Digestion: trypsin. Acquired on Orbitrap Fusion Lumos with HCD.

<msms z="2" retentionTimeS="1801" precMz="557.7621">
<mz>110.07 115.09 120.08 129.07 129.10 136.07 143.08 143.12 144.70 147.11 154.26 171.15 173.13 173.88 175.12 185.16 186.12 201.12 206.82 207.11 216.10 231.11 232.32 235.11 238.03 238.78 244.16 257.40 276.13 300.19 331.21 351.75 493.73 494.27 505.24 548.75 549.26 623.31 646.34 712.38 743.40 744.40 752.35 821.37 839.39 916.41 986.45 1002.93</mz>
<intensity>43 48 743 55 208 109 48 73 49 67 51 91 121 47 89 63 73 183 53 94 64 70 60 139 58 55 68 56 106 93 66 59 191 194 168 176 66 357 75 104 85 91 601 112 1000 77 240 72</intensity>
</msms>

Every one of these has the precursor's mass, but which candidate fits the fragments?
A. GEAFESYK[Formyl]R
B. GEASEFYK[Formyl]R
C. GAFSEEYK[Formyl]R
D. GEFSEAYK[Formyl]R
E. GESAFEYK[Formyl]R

C, i.e. GAFSEEYK[Formyl]R. Count of matched b and y ions: 3 for A, 3 for B, 10 for C, 3 for D and 4 for E.

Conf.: 0.90
Ion assignments: 120.08 imm. F, 129.07 b2+, 136.07 imm. Y, 175.12 y1+, 207.11 internal-FS-CO, 235.11 internal-FS, 276.13 b3+, 331.21 y2+, 493.73 y7++, 494.27 y3+, 548.75 precursor-H2O++, 623.31 y4+, 752.35 y5+, 821.37 y6-H2O+, 839.39 y6+, 986.45 y7+